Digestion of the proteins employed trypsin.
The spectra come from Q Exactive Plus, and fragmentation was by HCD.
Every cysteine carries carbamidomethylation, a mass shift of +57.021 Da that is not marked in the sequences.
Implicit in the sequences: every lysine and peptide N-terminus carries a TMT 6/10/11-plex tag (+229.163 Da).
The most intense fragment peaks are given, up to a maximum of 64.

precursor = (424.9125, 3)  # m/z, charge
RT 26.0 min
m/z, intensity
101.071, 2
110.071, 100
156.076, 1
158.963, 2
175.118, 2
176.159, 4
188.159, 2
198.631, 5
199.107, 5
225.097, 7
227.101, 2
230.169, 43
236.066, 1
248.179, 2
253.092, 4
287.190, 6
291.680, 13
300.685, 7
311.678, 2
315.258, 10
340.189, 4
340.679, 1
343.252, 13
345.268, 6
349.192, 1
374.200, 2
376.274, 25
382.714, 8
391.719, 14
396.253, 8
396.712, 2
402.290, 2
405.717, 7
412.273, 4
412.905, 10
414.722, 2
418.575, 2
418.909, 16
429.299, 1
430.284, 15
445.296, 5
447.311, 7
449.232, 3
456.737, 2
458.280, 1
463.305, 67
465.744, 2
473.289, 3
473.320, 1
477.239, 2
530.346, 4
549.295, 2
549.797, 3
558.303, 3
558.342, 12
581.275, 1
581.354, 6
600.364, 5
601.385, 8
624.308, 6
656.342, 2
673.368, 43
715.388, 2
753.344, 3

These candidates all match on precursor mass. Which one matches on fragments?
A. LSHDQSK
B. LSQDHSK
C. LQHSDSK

Best fit: B

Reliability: confident, 99%
What each peak is: 376.274 = y_1 +K; 463.305 = y_2 +S; 600.364 = y_3 +H; 300.685 = y_3^2+; 715.388 = y_4 +D; 465.744 = y_6^2+ +SQ; 343.252 = b_1 +L; 430.284 = b_2 +S; 558.342 = b_3 +Q; 673.368 = b_4 +D; 405.717 = b_5^2+ +H; 449.232 = b_6^2+ +S; 445.296 = y_2-18; 291.680 = y_3-18^2+; 349.192 = y_4-18^2+; 456.737 = y_6-18^2+; 412.273 = b_2-18; 656.342 = b_4-17; 396.712 = b_5-18^2+; 315.258 = a_1; 402.290 = a_2; 530.346 = a_3; 418.909 = prec-18^3+; 225.097 = internal HS; 253.092 = internal DH; 101.071 = imm Q; 110.071 = imm H; 230.169 = cleaved tag